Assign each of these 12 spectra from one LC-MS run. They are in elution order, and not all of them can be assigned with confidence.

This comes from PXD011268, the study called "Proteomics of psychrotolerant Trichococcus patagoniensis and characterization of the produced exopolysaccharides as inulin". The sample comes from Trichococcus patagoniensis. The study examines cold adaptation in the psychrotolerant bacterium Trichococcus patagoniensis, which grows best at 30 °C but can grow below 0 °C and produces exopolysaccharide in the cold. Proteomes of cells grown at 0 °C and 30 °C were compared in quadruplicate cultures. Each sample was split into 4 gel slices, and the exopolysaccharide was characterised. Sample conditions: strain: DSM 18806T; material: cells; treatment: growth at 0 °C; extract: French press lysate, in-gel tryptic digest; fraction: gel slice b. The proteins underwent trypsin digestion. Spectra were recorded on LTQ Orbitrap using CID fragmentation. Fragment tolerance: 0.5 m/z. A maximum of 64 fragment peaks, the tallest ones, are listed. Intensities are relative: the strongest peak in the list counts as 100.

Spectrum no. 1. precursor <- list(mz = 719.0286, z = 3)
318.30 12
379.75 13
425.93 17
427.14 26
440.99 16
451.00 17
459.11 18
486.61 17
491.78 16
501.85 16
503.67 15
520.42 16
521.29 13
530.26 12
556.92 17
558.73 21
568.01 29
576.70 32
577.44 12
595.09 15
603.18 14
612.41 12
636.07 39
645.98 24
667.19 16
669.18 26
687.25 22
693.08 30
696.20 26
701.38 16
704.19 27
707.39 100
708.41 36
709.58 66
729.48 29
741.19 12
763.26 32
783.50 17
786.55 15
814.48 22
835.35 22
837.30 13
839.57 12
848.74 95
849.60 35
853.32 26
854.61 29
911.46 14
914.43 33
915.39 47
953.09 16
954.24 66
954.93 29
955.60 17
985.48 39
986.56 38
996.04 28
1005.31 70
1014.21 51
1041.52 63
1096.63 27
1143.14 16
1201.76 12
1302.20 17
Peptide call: NTNRPAQATSQAGQ[Deamidated]NRPNTK
Assignment confidence: tentative, 50%
Alternatives: NTNRPAQATSQ[Deamidated]AGQNRPNTK - doubtful, 20%; NTNRPAQ[Deamidated]ATSQAGQNRPNTK - doubtful, 10%; NTNRPAQATSQAGQN[Deamidated]RPNTK - doubtful, 5%
These differ only in where the modification sits.
Species: Trichococcus patagoniensis
Annotated peaks for the leading candidate: y4 (459.11), y13²⁺ (687.25), y6 (729.48), y16²⁺ or b8-H2O (835.35), b16²⁺ (848.74), b8 (853.32), y8 (915.39), b18²⁺ (954.93), b19-H2O²⁺ (996.04), b19²⁺ (1005.31), b10 (1041.52), y11 (1201.76)

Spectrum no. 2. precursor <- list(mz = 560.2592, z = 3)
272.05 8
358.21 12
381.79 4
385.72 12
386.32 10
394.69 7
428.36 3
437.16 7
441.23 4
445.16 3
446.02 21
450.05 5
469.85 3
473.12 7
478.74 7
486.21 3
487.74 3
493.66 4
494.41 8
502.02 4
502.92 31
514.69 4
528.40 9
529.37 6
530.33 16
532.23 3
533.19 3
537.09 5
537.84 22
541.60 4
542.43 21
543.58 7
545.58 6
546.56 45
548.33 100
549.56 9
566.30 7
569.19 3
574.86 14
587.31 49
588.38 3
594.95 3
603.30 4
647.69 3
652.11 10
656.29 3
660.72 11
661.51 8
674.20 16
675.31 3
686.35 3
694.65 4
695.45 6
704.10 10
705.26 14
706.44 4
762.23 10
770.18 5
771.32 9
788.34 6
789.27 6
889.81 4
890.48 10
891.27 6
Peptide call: SNRPSYGQ[Deamidated]NSGGSNPR
Assignment confidence: leaning, 75%
Alternatives: SNRPSYGQN[Deamidated]SGGSNPR - doubtful, 10%; SNRPSYGQNSGGSNPR at M+1 - doubtful, 10%
Species: Trichococcus patagoniensis
Annotated peaks for the leading candidate: y2 (272.05), b3 (358.21), y8-H2O²⁺ (385.72), y3 (386.32), y8²⁺ (394.69), b8²⁺ (446.02), y4 (473.12), b9-H2O²⁺ (494.41), b9²⁺ (502.92), y5 (530.33), b10-H2O²⁺ (537.84), b5 (542.43), b5+i (543.58), b10²⁺ (546.56), y6 (587.31), y6+i (588.38), y7-H2O (656.29), y7 (674.20), y7+i (675.31), b14²⁺ (704.10), b6 (705.26), b6+i (706.44), b7 (762.23), y8-NH3 (771.32), y8 (788.34)

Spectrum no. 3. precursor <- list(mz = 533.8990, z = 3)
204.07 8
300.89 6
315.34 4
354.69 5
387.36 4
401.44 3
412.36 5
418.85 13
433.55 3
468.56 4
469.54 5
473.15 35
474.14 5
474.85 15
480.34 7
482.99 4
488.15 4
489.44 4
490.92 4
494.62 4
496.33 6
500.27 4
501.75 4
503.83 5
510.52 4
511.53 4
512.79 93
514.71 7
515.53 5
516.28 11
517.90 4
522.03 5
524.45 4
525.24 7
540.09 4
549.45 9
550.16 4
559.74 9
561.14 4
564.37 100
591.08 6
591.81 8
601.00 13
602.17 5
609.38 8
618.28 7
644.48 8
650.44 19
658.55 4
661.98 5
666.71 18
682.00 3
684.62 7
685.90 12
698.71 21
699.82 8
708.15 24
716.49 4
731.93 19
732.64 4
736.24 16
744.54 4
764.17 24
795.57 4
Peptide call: HM[Dioxidation]GDAGYKVEM[Oxidation]EGK
Assignment confidence: fairly confident, 90%
PTMs: dioxidation on M2 and oxidation on M11; Monoisotopic mass: 1598.6705 Da; Bonds covered: 8 of 13; Species: Trichococcus patagoniensis
Annotated peaks: y2 (204.07), y7²⁺ (418.85), b4 (473.15), b4+i (474.14), y10²⁺ (564.37), b6 (601.00), b6+i (602.17), y5 (609.38), y12²⁺ (650.44), b12²⁺ (698.71), y6 (708.15), y13²⁺ (731.93), b7 (764.17)

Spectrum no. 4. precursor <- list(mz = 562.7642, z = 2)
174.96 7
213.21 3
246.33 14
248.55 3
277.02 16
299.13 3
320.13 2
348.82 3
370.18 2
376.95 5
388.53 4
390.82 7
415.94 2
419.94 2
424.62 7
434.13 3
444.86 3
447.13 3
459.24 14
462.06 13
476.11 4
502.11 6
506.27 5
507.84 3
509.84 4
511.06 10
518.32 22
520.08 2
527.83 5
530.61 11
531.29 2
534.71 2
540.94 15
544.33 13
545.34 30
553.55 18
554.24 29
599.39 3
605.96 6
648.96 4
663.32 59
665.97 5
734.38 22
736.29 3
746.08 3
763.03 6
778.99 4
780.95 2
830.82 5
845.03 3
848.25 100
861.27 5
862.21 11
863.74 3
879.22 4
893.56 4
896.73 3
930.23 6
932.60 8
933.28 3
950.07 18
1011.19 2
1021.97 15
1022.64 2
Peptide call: LM[Dioxidation]NAGM[Oxidation]NVAR
Assignment confidence: fairly confident, 90%
PTMs: dioxidation on M2 and oxidation on M6; Monoisotopic mass: 1123.5114 Da; Bonds covered: 7 of 9; Species: Trichococcus patagoniensis
Annotated peaks: y1 (174.96), b2 (277.02), a4 (434.13), y4 (459.24), b4 (462.06), b5-NH3 (502.11), parent-H2O²⁺ (553.55), y6 (663.32), y7 (734.38), y8 (848.25), b8-H2O (861.27), b8-NH3 (862.21), b8 (879.22), b9-NH3 (933.28), b9 (950.07), y9 (1011.19)

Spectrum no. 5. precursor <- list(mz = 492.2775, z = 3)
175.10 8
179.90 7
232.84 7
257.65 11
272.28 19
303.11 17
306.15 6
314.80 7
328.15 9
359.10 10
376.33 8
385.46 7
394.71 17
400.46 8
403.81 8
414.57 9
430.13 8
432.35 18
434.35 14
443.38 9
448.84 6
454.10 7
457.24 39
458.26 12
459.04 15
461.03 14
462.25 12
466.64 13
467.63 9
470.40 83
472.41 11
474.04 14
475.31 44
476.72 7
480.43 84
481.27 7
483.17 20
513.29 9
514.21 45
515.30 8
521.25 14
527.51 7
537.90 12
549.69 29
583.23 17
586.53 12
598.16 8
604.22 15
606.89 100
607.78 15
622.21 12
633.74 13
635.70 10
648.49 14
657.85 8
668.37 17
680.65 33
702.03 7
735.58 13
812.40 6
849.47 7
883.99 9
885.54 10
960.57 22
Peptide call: LM[Oxidation]DLVEKDIKPR at M+2
Assignment confidence: confident, 99%
PTMs: oxidation on M2; Monoisotopic mass: 1471.8069 Da; Bonds covered: 9 of 11; Species: Trichococcus patagoniensis
Annotated peaks: y1 (175.10), y2 (272.28), y5²⁺ (314.80), b3 (376.33), y3 (400.46), y7²⁺ (443.38), y11³⁺ (454.10), b8²⁺ (480.43), y4 (513.29), y9²⁺ (549.69), y10²⁺ (606.89), y11²⁺ (680.65), y7 (885.54), b8 (960.57)

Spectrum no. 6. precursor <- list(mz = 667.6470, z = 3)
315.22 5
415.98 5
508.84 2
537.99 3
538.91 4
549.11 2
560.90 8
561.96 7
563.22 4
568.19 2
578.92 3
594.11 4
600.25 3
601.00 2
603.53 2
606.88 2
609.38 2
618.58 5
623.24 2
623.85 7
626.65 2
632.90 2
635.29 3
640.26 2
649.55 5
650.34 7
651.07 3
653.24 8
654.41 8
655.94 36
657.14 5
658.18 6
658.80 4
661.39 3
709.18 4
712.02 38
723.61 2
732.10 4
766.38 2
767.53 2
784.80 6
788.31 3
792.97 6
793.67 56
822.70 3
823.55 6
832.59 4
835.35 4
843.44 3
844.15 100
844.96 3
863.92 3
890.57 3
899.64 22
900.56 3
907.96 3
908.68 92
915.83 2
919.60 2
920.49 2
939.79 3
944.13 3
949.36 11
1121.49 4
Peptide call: NAETYN[Deamidated]GKLNELDEAYR
Assignment confidence: fairly confident, 85%
Alternatives: NAETYNGKLN[Deamidated]ELDEAYR - doubtful, 10%
These differ only in where the modification sits.
PTMs: deamidation on N6; Monoisotopic mass: 1999.9123 Da; Bonds covered: 7 of 16; Species: Trichococcus patagoniensis
Annotated peaks for the leading candidate: b3 (315.22), y5-H2O (635.29), y5 (653.24), y12²⁺ (712.02), y6 (766.38), y13²⁺ (793.67), y14²⁺ (844.15), y15-H2O²⁺ (899.64), y15²⁺ (908.68), y16²⁺ (944.13)

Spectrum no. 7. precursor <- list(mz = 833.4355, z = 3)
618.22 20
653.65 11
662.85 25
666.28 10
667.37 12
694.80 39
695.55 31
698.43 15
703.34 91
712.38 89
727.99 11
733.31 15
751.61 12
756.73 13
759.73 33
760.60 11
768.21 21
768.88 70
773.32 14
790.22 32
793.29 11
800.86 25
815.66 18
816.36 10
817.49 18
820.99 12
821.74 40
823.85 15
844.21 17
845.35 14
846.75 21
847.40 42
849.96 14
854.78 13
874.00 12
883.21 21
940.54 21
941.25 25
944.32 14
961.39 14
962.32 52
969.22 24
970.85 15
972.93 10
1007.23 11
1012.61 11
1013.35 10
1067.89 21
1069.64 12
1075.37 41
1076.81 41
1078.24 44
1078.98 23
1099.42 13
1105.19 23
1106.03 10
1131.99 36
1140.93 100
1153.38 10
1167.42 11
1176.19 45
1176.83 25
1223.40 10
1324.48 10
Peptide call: AAAEPISNIDKITVIDGGN[Deamidated]GSQGAAK
Assignment confidence: leaning, 70%
Alternatives: AAAEPISNIDKITVIDGGNGSQ[Deamidated]GAAK - doubtful, 15%; another sequence or form - doubtful, 15%
These differ only in where the modification sits.
Species: Trichococcus patagoniensis
Annotated peaks for the leading candidate: y7 (618.22), b13²⁺ (662.85), y15²⁺ (694.80), b14²⁺ (712.38), y8 (733.31), b15²⁺ (768.88), y9 (790.22), y17²⁺ (816.36), y10 (847.40), b17²⁺ (854.78), y11-H2O (944.32), y11 (962.32), y12 (1075.37), b22²⁺ (1076.81), y22²⁺ (1078.24), b24²⁺ (1140.93), b25²⁺ (1176.83), b13 (1324.48)

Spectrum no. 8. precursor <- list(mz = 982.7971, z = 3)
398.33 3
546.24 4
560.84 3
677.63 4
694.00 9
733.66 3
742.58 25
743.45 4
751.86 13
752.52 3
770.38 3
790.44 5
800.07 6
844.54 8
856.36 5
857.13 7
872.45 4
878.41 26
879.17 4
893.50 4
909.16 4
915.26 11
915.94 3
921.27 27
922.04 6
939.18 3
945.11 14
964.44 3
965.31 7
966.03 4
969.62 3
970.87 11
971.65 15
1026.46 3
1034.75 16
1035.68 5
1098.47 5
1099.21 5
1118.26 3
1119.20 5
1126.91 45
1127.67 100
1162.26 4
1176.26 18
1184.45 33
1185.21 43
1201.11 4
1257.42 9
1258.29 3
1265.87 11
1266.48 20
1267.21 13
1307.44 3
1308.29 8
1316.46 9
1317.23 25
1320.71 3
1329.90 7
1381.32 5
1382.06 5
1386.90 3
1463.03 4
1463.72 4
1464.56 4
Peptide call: NAETYN[Deamidated]GKLNELDEAYRAAFEGAENR
Assignment confidence: fairly confident, 85%
Alternatives: NAETYNGKLN[Deamidated]ELDEAYRAAFEGAENR - doubtful, 10%
These differ only in where the modification sits.
PTMs: deamidation on N6; Monoisotopic mass: 2945.3428 Da; Bonds covered: 17 of 25; Species: Trichococcus patagoniensis
Annotated peaks for the leading candidate: y5 (546.24), y10²⁺ (560.84), y13²⁺ (742.58), y20³⁺ (751.86), y14²⁺ (800.07), y22³⁺ (844.54), y15²⁺ (856.36), y23³⁺ (878.41), y8 (893.50), y24-H2O³⁺ (915.26), y16²⁺ or y24³⁺ (921.27), y25³⁺ (945.11), y9 (964.44), y18²⁺ (1034.75), y19²⁺ (1098.47), y20²⁺ (1126.91), y21²⁺ (1184.45), b21²⁺ (1201.11), y22-H2O²⁺ or y22-NH3²⁺ (1257.42), y22²⁺ or y11-NH3 (1266.48), y23²⁺ (1316.46), b24²⁺ (1329.90), y24²⁺ (1381.32), b25²⁺ (1386.90), b13 (1463.72), b13+i (1464.56)

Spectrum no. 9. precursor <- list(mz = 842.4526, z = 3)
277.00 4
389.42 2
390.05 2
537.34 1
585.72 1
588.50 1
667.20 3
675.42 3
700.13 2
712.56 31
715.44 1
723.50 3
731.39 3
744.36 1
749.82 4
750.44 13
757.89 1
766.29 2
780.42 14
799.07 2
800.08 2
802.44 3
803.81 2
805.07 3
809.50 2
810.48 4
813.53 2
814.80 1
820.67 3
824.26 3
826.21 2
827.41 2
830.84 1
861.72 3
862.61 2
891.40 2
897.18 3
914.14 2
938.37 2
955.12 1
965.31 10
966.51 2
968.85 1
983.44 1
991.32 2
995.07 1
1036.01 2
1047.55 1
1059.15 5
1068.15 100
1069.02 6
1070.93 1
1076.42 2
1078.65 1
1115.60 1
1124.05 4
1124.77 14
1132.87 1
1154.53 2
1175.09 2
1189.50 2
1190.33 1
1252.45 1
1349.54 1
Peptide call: LYIPEQM[Oxidation]GMRNPIYATSIGLIK at M+1
Assignment confidence: leaning, 70%
Alternatives: LYIPEQMGM[Oxidation]RNPIYATSIGLIK at M+1 - doubtful, 30%
These differ only in where the modification sits.
Species: Trichococcus patagoniensis
Annotated peaks for the leading candidate: b2 (277.00), b11²⁺ (675.42), y19³⁺ (712.56), y13²⁺ (723.50), y7 (731.39), y20³⁺ (750.44), b13²⁺ (780.42), y8 (802.44), b14²⁺ (861.72), y9 (965.31), y9+i (966.51), y19-H2O²⁺ (1059.15), y19²⁺ (1068.15), b20-H2O²⁺ (1124.05), y20²⁺ (1124.77), b21²⁺ (1189.50)

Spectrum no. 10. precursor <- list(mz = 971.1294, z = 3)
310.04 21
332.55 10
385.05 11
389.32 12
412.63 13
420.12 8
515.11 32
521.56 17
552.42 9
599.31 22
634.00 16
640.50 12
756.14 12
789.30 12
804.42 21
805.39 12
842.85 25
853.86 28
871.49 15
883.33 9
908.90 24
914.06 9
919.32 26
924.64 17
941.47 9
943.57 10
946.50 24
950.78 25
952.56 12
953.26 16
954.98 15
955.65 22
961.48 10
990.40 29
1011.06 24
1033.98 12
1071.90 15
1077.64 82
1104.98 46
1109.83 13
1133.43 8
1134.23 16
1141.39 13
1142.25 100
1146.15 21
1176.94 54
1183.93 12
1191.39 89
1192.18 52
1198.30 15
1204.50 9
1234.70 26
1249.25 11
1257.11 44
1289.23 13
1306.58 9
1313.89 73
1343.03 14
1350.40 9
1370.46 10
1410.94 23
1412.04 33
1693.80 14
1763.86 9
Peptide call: VAINMVESSAAMVNEEDM[Oxidation]LGALMFGHK at M+1
Assignment confidence: tentative, 50%
Alternatives: VAINMVESSAAMVNEEDMLGALM[Oxidation]FGHK at M+1 - tentative, 50%
These differ only in where the modification sits.
Species: Trichococcus patagoniensis
Annotated peaks for the leading candidate: y14²⁺ (804.42), y15²⁺ (853.86), y16²⁺ (919.32), y17²⁺ (954.98), y18²⁺ (990.40), y19²⁺ (1033.98), y20²⁺ (1077.64), y21²⁺ (1142.25), y22²⁺ (1191.39), b12 (1204.50), y23²⁺ (1257.11), y24²⁺ or b25²⁺ (1313.89), y25²⁺ (1370.46)

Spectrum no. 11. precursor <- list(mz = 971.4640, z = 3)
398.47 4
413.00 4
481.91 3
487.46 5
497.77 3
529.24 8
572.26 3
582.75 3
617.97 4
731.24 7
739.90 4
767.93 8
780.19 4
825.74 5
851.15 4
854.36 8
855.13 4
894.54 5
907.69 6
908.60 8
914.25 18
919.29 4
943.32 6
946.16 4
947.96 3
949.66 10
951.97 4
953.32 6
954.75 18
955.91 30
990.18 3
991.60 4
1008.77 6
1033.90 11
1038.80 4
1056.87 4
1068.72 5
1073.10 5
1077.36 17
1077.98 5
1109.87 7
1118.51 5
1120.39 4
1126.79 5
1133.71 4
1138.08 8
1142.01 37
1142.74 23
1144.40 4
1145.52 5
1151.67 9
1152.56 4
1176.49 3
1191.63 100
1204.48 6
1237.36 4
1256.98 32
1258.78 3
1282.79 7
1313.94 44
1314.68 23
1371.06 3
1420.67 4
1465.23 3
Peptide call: VAINMVESSAAMVNEEDM[Oxidation]LGALMFGHK at M+2
Assignment confidence: leaning, 65%
Alternatives: VAINMVESSAAMVNEEDMLGALM[Oxidation]FGHK at M+2 - doubtful, 30%
These differ only in where the modification sits.
Species: Trichococcus patagoniensis
Annotated peaks for the leading candidate: b5 (529.24), y15²⁺ (854.36), y25³⁺ or b9-NH3 (914.25), y17²⁺ (954.75), y19²⁺ (1033.90), y20²⁺ (1077.36), y21²⁺ (1142.01), y22²⁺ (1191.63), b12 (1204.48), y23²⁺ (1256.98), y24²⁺ or b25²⁺ (1313.94)

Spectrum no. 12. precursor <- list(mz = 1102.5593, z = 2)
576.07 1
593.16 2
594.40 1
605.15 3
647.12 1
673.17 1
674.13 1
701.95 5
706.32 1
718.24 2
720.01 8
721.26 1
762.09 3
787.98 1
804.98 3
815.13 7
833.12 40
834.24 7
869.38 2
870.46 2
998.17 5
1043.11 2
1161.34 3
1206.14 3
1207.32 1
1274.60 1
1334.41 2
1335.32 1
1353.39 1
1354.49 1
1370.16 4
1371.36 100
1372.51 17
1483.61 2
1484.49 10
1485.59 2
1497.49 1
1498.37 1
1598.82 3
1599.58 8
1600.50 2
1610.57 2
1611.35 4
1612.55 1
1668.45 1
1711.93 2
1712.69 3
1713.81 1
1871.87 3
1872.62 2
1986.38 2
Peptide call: AAADYLDIPLYQ[Deamidated]YLGGFNAK
Assignment confidence: tentative, 60%
Alternatives: AAADYLDIPLYQYLGGFN[Deamidated]AK - doubtful, 35%
These differ only in where the modification sits.
Species: Trichococcus patagoniensis
Annotated peaks for the leading candidate: y6 (593.16), b6 (605.15), b7-H2O (701.95), b7 (720.01), a8 (804.98), b8-H2O (815.13), b8 (833.12), b8+i (834.24), y9 (998.17), b10 (1043.11), y10 (1161.34), b11 (1206.14), b11+i (1207.32), y12 (1371.36), y12+i (1372.51), y13 (1484.49), y13+i (1485.59), y14 (1599.58), y14+i (1600.50), b14 (1611.35), y15 (1712.69), y15+i (1713.81), b17 (1872.62)